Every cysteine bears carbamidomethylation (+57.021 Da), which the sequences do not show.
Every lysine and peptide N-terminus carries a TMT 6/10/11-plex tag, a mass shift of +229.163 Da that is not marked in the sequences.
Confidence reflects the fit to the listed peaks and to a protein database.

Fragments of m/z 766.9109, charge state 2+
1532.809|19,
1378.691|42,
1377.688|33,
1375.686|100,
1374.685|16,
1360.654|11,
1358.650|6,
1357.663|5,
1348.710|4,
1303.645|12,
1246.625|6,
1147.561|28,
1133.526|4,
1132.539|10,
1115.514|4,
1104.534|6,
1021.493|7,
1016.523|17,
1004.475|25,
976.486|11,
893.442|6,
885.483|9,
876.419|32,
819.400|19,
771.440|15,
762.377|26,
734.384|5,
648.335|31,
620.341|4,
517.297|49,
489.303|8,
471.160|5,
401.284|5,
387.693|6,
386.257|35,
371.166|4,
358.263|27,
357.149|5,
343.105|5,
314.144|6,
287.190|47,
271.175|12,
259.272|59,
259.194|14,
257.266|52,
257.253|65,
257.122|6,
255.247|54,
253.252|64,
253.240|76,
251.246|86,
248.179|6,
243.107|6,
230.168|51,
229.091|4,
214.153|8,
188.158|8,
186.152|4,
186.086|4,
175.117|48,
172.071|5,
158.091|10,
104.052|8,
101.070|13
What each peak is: [(175.117, "y1"), (401.284, "y3"), (771.440, "y7"), (885.483, "y8"), (1016.523, "y9"), (1147.561, "y10"), (1246.625, "y11"), (287.190, "b1"), (386.257, "b2"), (517.297, "b3"), (648.335, "b4"), (762.377, "b5"), (819.400, "b6"), (876.419, "b7"), (1004.475, "b8"), (1132.539, "b9"), (158.091, "y1-NH3"), (271.175, "y2-NH3"), (1115.514, "b9-NH3"), (259.194, "a1"), (358.263, "a2"), (489.303, "a3"), (620.341, "a4"), (734.384, "a5"), (976.486, "a8"), (1104.534, "a9"), (1532.809, "precursor"), (229.091, "NGG internal"), (243.107, "GGQ internal"), (314.144, "GQQ internal"), (357.149, "NGGQ internal"), (371.166, "GGQQ internal"), (101.070, "imm Q"), (104.052, "imm M"), (230.168, "whole tag")]
Leading candidate: GVMMNGGQQIIR
Match confidence: high, 99%
Runners-up: none in contention
Modified residues: only the fixed ones
Explained intensity: 45%
Bond coverage: 10 of 11
Organism: Mytilus galloprovincialis
Residues the ladder does not order: none

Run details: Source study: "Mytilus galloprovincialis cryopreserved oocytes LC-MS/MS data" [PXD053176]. The sample was taken from Mytilus galloprovincialis. Sample conditions: material: oocytes; multiplexed conditions: seawater control, DMSO 1.5 M, ethylene glycol 1.5 M, each cryoprotectant with flash freezing or monitored slow freezing; fraction: 7. The proteins underwent trypsin digestion. The peptides were measured on LTQ Orbitrap Elite.